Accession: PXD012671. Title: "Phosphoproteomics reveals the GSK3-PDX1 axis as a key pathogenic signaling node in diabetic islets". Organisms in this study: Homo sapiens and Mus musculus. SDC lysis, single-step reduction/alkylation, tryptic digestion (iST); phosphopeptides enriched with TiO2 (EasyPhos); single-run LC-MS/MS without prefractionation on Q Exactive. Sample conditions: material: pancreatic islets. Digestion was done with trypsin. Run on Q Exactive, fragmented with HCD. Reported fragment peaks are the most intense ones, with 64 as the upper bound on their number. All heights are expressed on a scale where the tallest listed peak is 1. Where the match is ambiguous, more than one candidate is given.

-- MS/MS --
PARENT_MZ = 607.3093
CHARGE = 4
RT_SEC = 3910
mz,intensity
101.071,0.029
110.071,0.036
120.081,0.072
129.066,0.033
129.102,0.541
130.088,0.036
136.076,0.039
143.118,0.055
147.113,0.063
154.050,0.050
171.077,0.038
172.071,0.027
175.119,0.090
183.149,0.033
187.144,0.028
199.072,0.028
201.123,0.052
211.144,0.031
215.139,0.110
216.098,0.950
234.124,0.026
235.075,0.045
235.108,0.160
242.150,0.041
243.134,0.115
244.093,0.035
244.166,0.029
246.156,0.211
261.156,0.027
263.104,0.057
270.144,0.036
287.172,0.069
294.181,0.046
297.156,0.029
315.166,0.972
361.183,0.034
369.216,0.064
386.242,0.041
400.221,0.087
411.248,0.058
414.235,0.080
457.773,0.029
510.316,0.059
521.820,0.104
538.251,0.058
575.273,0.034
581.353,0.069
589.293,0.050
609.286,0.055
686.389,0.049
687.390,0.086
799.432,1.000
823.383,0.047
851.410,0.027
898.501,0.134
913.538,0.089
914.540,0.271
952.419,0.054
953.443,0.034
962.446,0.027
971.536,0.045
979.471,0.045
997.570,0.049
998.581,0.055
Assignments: 175.119 (y1 +R) | 411.248 (y3 +VH) | 510.316 (y4 +V) | 581.353 (y5 +A) | 243.134 (b2 +LE) | 215.139 (a2) | 101.071 (Imm-Q) | 110.071 (Imm-H) | 120.081 (Imm-F)
Best candidate: LEVDQELSN[Deamidated]GFKNGQNAAVVHR
Certainty: 0.20
Runners-up: LEVDQELSNGFKN[Deamidated]GQNAAVVHR (0.20)
The peaks do not settle the modification site.